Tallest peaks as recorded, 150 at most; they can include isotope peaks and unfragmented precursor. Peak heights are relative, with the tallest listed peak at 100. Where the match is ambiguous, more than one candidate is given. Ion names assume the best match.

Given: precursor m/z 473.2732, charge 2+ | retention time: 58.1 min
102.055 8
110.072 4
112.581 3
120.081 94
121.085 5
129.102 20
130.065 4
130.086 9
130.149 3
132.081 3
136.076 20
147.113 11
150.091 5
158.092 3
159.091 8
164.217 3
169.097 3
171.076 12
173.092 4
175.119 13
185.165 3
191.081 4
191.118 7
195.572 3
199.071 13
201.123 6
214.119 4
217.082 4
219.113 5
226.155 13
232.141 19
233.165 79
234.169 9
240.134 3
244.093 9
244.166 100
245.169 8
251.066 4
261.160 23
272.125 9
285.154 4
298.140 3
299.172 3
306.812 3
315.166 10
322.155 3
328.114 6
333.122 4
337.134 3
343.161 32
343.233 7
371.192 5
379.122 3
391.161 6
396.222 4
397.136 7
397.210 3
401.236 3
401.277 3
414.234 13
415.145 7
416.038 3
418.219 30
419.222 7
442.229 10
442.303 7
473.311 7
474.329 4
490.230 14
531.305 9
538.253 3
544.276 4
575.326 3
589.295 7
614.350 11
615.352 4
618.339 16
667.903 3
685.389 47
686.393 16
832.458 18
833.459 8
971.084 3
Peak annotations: 120.081 is Imm-F | 121.085 is Imm-F 13C | 129.102 is y1-H2O | 130.086 is y1-NH3 | 147.113 is y1 | 191.118 is internal-FA-CO | 219.113 is internal-FA | 226.155 is y2-H2O | 233.165 is a2 | 234.169 is a2 13C | 244.093 is internal-AGD | 244.166 is y2 | 245.169 is y2 13C | 261.160 is b2 | 272.125 is internal-GDV | 343.161 is internal-AGDV | 343.233 is y3 | 371.192 is internal-GDVV | 391.161 is internal-FAGD | 442.303 is y4 | 614.350 is y6 | 615.352 is y6 13C | 685.389 is y7 | 686.393 is y7 13C | 832.458 is y8 | 833.459 is y8 13C
Possible identities:
1. IFAGDVVPK - 99%
Elemental formula: C45H72N10O12; Theoretical neutral mass: 944.5331 Da; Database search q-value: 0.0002; Order not shown by the fragments: G4-D5

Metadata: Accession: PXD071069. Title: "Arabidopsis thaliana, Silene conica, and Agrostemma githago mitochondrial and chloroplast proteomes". Experimental condition: organism: Arabidopsis thaliana; strain: Col-0; material: purified chloroplasts from rosette leaves; time: about 9 weeks after sowing; medium: potting mix, short day (10 h light); extract: PreOmics iST lysis, S-trap tryptic digest. The protease here was trypsin. These are HCD spectra acquired on Q Exactive HF.